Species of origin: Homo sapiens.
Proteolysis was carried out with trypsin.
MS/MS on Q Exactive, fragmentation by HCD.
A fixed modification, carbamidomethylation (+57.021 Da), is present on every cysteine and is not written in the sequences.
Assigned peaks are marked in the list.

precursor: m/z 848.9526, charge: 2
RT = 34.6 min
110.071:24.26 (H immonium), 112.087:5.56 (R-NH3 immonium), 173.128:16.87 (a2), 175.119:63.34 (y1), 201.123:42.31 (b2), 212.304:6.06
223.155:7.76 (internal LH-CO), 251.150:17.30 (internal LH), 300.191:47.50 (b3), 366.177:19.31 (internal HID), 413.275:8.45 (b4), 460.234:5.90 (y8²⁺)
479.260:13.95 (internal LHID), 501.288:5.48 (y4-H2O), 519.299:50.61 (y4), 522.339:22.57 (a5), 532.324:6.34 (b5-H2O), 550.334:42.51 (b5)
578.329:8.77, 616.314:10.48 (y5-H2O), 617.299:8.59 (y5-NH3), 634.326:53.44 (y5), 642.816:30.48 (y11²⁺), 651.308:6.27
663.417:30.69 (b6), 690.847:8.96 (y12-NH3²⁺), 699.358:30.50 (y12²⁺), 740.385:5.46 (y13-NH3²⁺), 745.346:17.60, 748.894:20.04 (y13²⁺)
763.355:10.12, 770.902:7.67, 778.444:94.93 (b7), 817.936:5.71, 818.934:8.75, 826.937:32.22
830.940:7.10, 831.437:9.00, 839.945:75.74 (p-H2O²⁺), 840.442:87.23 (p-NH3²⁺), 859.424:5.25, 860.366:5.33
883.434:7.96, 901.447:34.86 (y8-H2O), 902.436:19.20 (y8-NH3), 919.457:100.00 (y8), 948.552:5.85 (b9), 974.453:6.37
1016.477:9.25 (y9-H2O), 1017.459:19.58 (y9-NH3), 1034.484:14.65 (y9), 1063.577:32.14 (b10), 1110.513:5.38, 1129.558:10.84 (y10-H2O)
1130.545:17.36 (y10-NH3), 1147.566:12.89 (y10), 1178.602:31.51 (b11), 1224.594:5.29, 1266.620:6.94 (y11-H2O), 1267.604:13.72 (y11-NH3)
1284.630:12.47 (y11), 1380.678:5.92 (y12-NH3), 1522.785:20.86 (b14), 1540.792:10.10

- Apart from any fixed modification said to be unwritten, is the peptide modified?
  None to report.

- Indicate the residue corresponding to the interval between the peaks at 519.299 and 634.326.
  The difference is 115.027, which corresponds to aspartate (D), residue mass 115.027.

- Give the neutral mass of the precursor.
  From (m/z − 1.00728) × 2 we get 1695.891 Da.

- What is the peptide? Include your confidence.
  TVVLHIDGLDDTSRR
Confidence: 99%
Lower-ranked matches: none

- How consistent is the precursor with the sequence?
  The mass error is +0.1 ppm, as the calculated m/z is 848.9525.

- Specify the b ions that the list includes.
  b2, b3, b4, b5, b6, b7, b9, b10, b11 and b14.

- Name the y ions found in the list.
  y1, y4, y5, y8, y9, y10, y11, y12 and y13.

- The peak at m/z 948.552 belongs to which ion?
  At m/z 948.552 the ion is b9, which denotes the first 9 residues (TVVLHIDGL), charge 1+.